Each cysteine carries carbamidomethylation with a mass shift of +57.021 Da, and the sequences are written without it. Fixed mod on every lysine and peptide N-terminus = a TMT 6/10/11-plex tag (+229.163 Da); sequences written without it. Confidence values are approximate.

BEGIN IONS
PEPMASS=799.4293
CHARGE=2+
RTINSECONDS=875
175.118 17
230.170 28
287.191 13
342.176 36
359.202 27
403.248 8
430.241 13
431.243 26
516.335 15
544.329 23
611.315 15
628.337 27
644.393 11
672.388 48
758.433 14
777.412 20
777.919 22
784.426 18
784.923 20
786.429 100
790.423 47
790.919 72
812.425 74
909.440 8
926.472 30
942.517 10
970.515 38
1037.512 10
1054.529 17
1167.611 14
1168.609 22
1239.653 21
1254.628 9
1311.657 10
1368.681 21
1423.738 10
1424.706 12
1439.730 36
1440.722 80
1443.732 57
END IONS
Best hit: GGSLQNPSPTAPSR
Confidence: 0.99
Modifications: only the fixed ones
Elemental formula: C64[13C]4H113N20[15N]O23
Explained intensity: 74%
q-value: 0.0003
Neutral mass: 1596.844 Da
Annotated peaks: 175.12: y1; 230.17: whole tag; 287.19: b1; 342.18: y3-NH3; 359.20: y3; 403.25: a3; 430.24: y4; 431.24: b3; 516.34: a4; 544.33: b4; 611.32: y6-NH3; 628.34: y6; 644.39: a5; 672.39: b5; 758.43: a6; 786.43: b6; 790.42: parent-H2O²⁺; 790.92: parent-NH3²⁺; 812.43: y8; 909.44: y9-NH3; 926.47: y9; 942.52: a8; 970.52: b8; 1037.51: y10-NH3; 1054.53: y10; 1167.61: y11; 1168.61: b10; 1239.65: b11; 1254.63: y12; 1311.66: y13; 1423.74: b13

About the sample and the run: Taxonomy: Arabidopsis thaliana. The sample: material: seedling. The digest was prepared with trypsin. The measurements used Q Exactive as the mass spectrometer and HCD for fragmentation.